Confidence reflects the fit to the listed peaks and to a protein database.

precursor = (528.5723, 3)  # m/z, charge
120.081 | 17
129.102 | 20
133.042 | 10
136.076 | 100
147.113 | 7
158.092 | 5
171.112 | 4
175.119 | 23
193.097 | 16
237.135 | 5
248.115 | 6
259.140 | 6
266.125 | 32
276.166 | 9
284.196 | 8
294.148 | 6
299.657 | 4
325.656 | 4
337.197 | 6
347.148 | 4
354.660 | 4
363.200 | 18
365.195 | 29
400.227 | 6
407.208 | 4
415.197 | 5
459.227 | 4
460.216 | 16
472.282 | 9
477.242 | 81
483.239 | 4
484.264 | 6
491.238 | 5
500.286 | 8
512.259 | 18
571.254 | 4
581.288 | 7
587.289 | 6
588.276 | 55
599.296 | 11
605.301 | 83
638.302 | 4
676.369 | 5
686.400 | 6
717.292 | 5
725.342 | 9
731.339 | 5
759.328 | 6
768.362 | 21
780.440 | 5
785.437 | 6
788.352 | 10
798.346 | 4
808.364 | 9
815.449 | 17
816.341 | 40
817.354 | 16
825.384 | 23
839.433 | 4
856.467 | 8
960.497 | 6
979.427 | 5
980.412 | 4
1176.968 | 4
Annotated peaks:
y(1) +R: 175.119
y(2) +T: 276.166
y(3) +S: 363.200
y(4) +N: 477.242
y(5) +Q: 605.301
y(6) +Y: 768.362
y(7) +G: 825.384
b(3) +GAH: 266.125
b(4) +V: 365.195
b(5) +F: 512.259
b(6) +S: 599.296
b(7) +C[Carbamidomethyl]: 759.328
b(8) +G: 816.341
b(9) +Y: 979.427
y(1)-NH3: 158.092
y(2)-NH3: 259.140
y(4)-H2O: 459.227
y(4)-NH3: 460.216
y(5)-H2O: 587.289
y(5)-NH3: 588.276
y(5)-H2O²⁺: 294.148
y(7)-NH3: 808.364
b(3)-H2O: 248.115
b(6)-H2O: 581.288
b(8)-H2O: 798.346
a(4): 337.197
a(5): 484.264
a(8): 788.352
int. HV: 237.135
immonium F: 120.081
immonium C(cam): 133.042
immonium Y: 136.076
Interpretation: GAHVFSC[Carbamidomethyl]GYQNSTR
Confidence: 99%
Competing matches: none close
PTMs: carbamidomethylation on C7; Precursor error: +0.3 ppm; Backbone bonds with an ion: 11 of 13; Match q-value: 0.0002; From protein: Transcription initiation factor TFIID subunit 2 (TAF2, Q6P1X5); Position in protein: 174-187; Measured neutral mass: 1582.695 Da; Order taken from the database: G1-H3

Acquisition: The sample comes from Homo sapiens. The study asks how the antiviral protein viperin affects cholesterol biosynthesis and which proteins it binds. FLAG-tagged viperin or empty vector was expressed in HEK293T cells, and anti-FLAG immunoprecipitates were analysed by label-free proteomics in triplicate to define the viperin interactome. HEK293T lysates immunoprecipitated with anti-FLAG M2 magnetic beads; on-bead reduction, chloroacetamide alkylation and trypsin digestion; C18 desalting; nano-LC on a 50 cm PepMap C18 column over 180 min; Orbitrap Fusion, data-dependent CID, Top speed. Conditions of this sample: strain: HEK293T; material: cells; genotype: 3x-FLAG-viperin overexpression; treatment: anti-FLAG pull-down; extract: anti-FLAG immunoprecipitation. Digest: trypsin. The measurements used Orbitrap Fusion as the mass spectrometer and HCD for fragmentation.